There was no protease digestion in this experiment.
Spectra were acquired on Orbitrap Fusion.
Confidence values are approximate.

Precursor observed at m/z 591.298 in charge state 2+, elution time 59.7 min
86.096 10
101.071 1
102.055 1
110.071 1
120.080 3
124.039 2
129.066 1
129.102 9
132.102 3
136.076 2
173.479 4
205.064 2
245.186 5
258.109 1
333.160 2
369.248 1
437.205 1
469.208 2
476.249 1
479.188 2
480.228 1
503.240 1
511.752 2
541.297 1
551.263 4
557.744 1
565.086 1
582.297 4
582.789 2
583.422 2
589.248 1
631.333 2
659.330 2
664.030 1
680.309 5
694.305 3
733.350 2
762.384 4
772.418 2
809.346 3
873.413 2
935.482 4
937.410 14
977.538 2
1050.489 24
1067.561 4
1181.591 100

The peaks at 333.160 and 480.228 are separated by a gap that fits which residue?
Subtraction gives 147.068, which matches the residue mass of phenylalanine (F) (147.068).

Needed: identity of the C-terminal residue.
It is leucine or isoleucine (L/I).

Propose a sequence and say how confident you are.
GM[Oxidation]KFAEEQLL 99%

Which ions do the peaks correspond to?
132.102 [y1]; 245.186 [y2]; 631.333 [y5]; 977.538 [y8]; 205.064 [b2]; 333.160 [b3]; 480.228 [b4]; 551.263 [b5]; 680.309 [b6]; 809.346 [b7]; 937.410 [b8]; 469.208 [b8 2+]; 1050.489 [b9]; 873.413 [b8-CH4SO]; 582.297 [p-H2O 2+]; 582.789 [p-NH3 2+]; 1181.591 [p]; 476.249 [int KFAE]; 86.096 [imm(L/I)]; 101.071 [imm(Q)]; 102.055 [imm(E)]; 120.080 [imm(F)]

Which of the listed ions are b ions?
b2, b3, b4, b5, b6, b7, b8 and b9.

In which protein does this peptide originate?
G patch domain-containing protein 4 (GPATCH4, Q5T3I0), residues 11 to 20.

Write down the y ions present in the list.
y1, y2, y5 and y8.

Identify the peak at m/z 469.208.
The peak at m/z 469.208 is b8 2+: the first 8 residues (GMKFAEEQ), charge 2+.